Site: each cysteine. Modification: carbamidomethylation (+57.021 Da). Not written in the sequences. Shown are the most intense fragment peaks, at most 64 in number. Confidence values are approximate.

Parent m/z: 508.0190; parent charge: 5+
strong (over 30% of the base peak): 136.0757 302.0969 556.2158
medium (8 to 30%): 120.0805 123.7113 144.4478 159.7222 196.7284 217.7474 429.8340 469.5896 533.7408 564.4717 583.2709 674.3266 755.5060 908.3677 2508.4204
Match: MQHSNSHSSDPYVNDYYHQAR - 0.60
Neutral mass: 2535.059 Da
Fragment assignments:
136.0757  imm. Y
556.2158  b10++
674.3266  y5
583.2709  y9++
533.7408  y8++

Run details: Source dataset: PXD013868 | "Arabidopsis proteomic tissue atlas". The sample comes from Arabidopsis thaliana. Tissues homogenized, trypsin digested; full proteome fractionated by hydrophilic strong anion exchange (24 fractions), phosphopeptides IMAC-enriched and basic RP fractionated; native SEC (Superose 6, 80 fractions); DDA on Q Exactive HF. Experimental condition: strain: Columbia-0; genotype: wild type. Proteins were digested with trypsin. Instrument: Q Exactive HF, HCD.